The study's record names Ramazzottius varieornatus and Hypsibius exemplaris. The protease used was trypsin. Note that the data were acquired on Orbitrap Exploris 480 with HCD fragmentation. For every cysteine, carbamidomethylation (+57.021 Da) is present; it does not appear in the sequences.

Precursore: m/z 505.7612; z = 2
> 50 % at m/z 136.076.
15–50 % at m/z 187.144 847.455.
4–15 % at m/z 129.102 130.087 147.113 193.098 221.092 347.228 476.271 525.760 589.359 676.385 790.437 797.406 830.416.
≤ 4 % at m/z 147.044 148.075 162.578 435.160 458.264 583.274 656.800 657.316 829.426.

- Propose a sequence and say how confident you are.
  YGNSLESLK
How sure: 0.99

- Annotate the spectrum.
  y(1)-H2O (129.102), y(1)-NH3 (130.087), Y immonium (136.076), y(1) (147.113), a(2) (193.098), b(2) (221.092), y(3) (347.228), y(4)-H2O (458.264), y(4) (476.271), y(5) (589.359), y(6) (676.385), y(7) (790.437), y(8)-H2O (829.426), y(8)-NH3 (830.416), y(8) (847.455)